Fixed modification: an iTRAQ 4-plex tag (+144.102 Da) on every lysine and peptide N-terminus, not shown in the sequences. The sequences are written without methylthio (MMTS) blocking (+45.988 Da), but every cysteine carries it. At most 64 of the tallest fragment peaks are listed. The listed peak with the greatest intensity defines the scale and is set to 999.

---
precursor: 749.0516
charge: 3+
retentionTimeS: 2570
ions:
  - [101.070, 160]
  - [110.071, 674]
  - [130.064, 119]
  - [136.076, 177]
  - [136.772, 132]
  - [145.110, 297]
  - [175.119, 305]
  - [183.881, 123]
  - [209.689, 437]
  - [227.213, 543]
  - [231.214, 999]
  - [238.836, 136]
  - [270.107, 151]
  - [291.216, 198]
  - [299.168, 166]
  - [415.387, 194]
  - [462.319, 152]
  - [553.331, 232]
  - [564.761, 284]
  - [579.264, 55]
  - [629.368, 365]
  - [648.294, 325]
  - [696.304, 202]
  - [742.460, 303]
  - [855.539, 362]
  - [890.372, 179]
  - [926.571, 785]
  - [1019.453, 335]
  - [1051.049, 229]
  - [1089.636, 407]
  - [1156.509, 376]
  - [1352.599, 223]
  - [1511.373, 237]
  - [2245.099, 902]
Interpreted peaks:
- 926.571: y9
- 110.071: immonium H
- 1089.636: y10
- 1156.509: b10
- 629.368: y6
- 855.539: y8
- 1019.453: b9
- 648.294: b6
- 175.119: y1
- 742.460: y7
- 145.110: cleaved tag
- 136.076: immonium Y
- 101.070: immonium Q
Top hit: SGSGSQQQDHYALLGLGNLR
Estimated confidence: 0.90
Modified residues: only the fixed ones
Molecular formula: C92[13C]3H153N30[15N]O32
Calculated mass: 2244.1369 Da
Explained intensity: 45%
Bond coverage: 8 of 19
Measured neutral mass: 2244.133 Da
Stretches of unproven order: S1-Q6, Q7-D9, G15-L19

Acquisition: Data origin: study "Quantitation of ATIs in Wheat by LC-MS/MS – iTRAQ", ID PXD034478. The study's record names Triticum aestivum and Triticum turgidum subsp. durum. Experimental condition: material: wholemeal flour (grain); extract: total extractable protein (50% 1-propanol, Tris-HCl, DTT), tryptic peptides; itraq mix: control cultivar (114, 116) and ATI-silenced line (115, 117). Protein cleavage by trypsin. Mass spectrometer used: Q Exactive HF.